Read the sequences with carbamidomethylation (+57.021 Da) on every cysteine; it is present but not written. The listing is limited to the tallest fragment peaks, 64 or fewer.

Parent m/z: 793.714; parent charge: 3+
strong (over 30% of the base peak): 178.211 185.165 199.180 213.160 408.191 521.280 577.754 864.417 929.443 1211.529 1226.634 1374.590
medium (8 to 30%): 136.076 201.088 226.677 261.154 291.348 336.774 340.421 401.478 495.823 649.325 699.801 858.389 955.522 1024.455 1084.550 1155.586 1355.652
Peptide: LLDTNRLEEAAECSQQLM[Oxidation]NK - 0.99
PTMs: oxidation on M18 | Protein: Probable 26S proteasome non-ATPase regulatory subunit 3 (LOC113493512, A0A7E5VGA7) | Residues: 135-154 | Taxon: Trichoplusia ni | Observed mass: 2378.120 Da
Fragment ions:
- 261.154: y2
- 408.191: y3
- 521.280: y4
- 649.325: y5
- 864.417: y7
- 1024.455: y8
- 955.522: b8
- 1084.550: b9
- 1155.586: b10
- 1226.634: b11
- 199.180: a2

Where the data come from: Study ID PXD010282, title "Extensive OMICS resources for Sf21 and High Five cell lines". The study's record names Spodoptera frugiperda and Trichoplusia ni. The sample: strain: High Five; material: cells; extract: tryptic peptides, high pH reversed-phase prefractionated; method: MaxQuant Andromeda peak list, HCD FTMS. Digested with trypsin. The peak lists were processed by MaxQuant, which moves fragments of known charge to their 1+ m/z.